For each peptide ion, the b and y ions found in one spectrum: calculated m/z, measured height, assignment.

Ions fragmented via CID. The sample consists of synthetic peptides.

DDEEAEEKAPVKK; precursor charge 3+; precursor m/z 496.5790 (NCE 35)
• 231.061 → 22 = b2
• 236.168 → 4 = y4 2+
• 271.687 → 1 = y5 2+
• 335.734 → 4 = y6 2+
• 360.104 → 6 = b3
• 400.255 → 7 = y7 2+
• 464.777 → 14 = y8 2+
• 471.329 → 25 = y4
• 473.685 → 5 = b8 2+
• 500.295 → 6 = y9 2+
• 509.204 → 1 = b9 2+
• 542.366 → 7 = y5
• 560.183 → 2 = b5
• 564.817 → 41 = y10 2+
• 629.338 → 100 = y11 2+
• 670.461 → 2 = y6
• 671.312 → 5 = b12 2+
• 686.851 → 16 = y12 2+
• 689.226 → 2 = b6
• 799.504 → 1 = y7
• 818.269 → 2 = b7
• 1017.401 → 1 = b9

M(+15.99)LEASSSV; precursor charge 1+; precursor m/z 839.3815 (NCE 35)
• 261.127 → 21 = b2
• 292.150 → 1 = y3
• 379.182 → 4 = y4
• 390.169 → 45 = b3
• 450.219 → 15 = y5
• 461.206 → 86 = b4
• 548.238 → 78 = b5
• 579.262 → 33 = y6
• 635.271 → 81 = b6
• 692.346 → 3 = y7
• 722.303 → 100 = b7

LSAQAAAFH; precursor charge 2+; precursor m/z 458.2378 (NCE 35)
• 156.077 → 16 = y1
• 201.123 → 17 = b2
• 272.160 → 4 = b3
• 303.145 → 7 = y2
• 322.661 → 6 = y6 2+
• 358.180 → 30 = y7 2+
• 374.182 → 24 = y3
• 400.219 → 23 = b4
• 401.696 → 10 = y8 2+
• 445.219 → 40 = y4
• 471.256 → 10 = b5
• 516.257 → 100 = y5
• 542.293 → 11 = b6
• 613.330 → 7 = b7
• 644.315 → 23 = y6
• 715.352 → 59 = y7
• 760.399 → 5 = b8
• 802.384 → 18 = y8

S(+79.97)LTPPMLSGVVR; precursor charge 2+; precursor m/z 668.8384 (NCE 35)
• 281.090 → 3 = b2
• 382.137 → 8 = b3
• 429.747 → 1 = y8 2+
• 430.277 → 3 = y4
• 478.273 → 100 = y9 2+
• 479.190 → 2 = b4
• 517.309 → 2 = y5
• 528.797 → 5 = y10 2+
• 630.393 → 2 = y6
• 858.487 → 1 = y8
• 955.539 → 25 = y9

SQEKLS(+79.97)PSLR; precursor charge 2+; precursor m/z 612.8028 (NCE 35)
• 175.119 → 2 = y1
• 216.098 → 7 = b2
• 288.203 → 6 = y2
• 293.663 → 1 = b5 2+
• 345.140 → 13 = b3
• 375.235 → 3 = y3
• 425.689 → 2 = b7 2+
• 440.736 → 6 = y7 2+
• 469.205 → 2 = b8 2+
• 472.288 → 100 = y4
• 473.235 → 24 = b4
• 505.258 → 7 = y8 2+
• 525.747 → 8 = b9 2+
• 569.287 → 23 = y9 2+
• 586.320 → 30 = b5
• 639.286 → 15 = y5
• 752.370 → 12 = y6
• 753.318 → 7 = b6
• 880.465 → 9 = y7
• 1009.508 → 8 = y8
• 1050.487 → 4 = b9

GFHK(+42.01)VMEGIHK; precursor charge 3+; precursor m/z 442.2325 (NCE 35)
• 142.589 → 1 = y2 2+
• 147.113 → 6 = y1
• 171.582 → 1 = b3 2+
• 199.132 → 2 = y3 2+
• 205.097 → 9 = b2
• 227.642 → 15 = y4 2+
• 284.172 → 9 = y2
• 292.164 → 70 = y5 2+
• 306.169 → 18 = b5 2+
• 342.156 → 7 = b3
• 357.684 → 61 = y6 2+
• 371.689 → 21 = b6 2+
• 397.256 → 10 = y3
• 407.218 → 7 = y7 2+
• 436.210 → 88 = b7 2+
• 454.277 → 44 = y4
• 464.721 → 4 = b8 2+
• 492.271 → 17 = y8 2+
• 512.262 → 18 = b4
• 521.263 → 3 = b9 2+
• 560.800 → 100 = y9 2+
• 583.320 → 51 = y5
• 589.792 → 29 = b10 2+
• 611.330 → 29 = b5
• 634.334 → 2 = y10 2+
• 714.360 → 26 = y6
• 742.370 → 12 = b6
• 813.429 → 1 = y7
• 871.413 → 3 = b7
• 928.435 → 2 = b8
• 1041.519 → 2 = b9

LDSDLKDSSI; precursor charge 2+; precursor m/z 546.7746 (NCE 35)
• 219.134 → 9 = y2
• 229.118 → 41 = b2
• 306.166 → 2 = y3
• 316.150 → 10 = b3
• 389.203 → 1 = y7 2+
• 421.193 → 4 = y4
• 431.177 → 20 = b4
• 432.719 → 10 = y8 2+
• 481.227 → 22 = b9 2+
• 490.233 → 10 = y9 2+
• 662.372 → 31 = y6
• 672.356 → 5 = b6
• 777.399 → 16 = y7
• 787.383 → 4 = b7
• 864.431 → 100 = y8
• 874.415 → 12 = b8
• 961.447 → 32 = b9
• 979.458 → 14 = y9

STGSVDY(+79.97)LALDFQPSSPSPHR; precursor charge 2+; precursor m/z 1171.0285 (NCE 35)
• 409.231 → 4 = y3
• 593.315 → 12 = y5
• 680.347 → 6 = y6
• 767.379 → 4 = y7
• 790.266 → 1 = b7
• 864.432 → 100 = y8
• 897.914 → 2 = y15 2+
• 903.350 → 3 = b8
• 955.428 → 1 = y16 2+
• 974.387 → 8 = b9
• 992.491 → 18 = y9
• 1048.478 → 1 = y18 2+
• 1076.989 → 6 = y19 2+
• 1087.471 → 5 = b10
• 1139.559 → 40 = y10
• 1202.498 → 9 = b11
• 1254.586 → 35 = y11
• 1349.566 → 6 = b12
• 1367.670 → 18 = y12
• 1438.707 → 15 = y13
• 1477.625 → 9 = b13
• 1551.791 → 6 = y14
• 1794.821 → 1 = y15
• 1909.848 → 1 = y16

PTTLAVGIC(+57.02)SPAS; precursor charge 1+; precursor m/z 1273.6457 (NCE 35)
• 361.172 → 1 = y4
• 413.239 → 3 = b4
• 484.277 → 10 = b5
• 521.202 → 11 = y5
• 583.345 → 28 = b6
• 634.286 → 16 = y6
• 640.366 → 32 = b7
• 691.308 → 46 = y7
• 753.451 → 70 = b8
• 790.376 → 43 = y8
• 861.413 → 34 = y9
• 913.481 → 44 = b9
• 974.498 → 8 = y10
• 1000.513 → 100 = b10
• 1075.545 → 10 = y11
• 1097.566 → 6 = b11
• 1168.603 → 99 = b12
• 1176.593 → 3 = y12

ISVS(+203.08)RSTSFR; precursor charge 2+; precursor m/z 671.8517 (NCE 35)
• 201.123 → 6 = b2
• 300.192 → 2 = b3
• 322.187 → 12 = y2
• 377.204 → 7 = y6 2+
• 409.219 → 20 = y3
• 467.746 → 3 = b7 2+
• 510.267 → 27 = y4
• 511.262 → 4 = b8 2+
• 522.259 → 32 = y7 2+
• 571.794 → 49 = y8 2+
• 584.796 → 2 = b9 2+
• 590.303 → 3 = b4
• 597.299 → 84 = y5
• 615.310 → 35 = y9 2+
• 746.404 → 11 = b5
• 753.400 → 6 = y6
• 833.436 → 11 = b6
• 934.484 → 12 = b7
• 1021.516 → 14 = b8
• 1043.512 → 3 = y7
• 1142.580 → 6 = y8
• 1168.584 → 100 = b9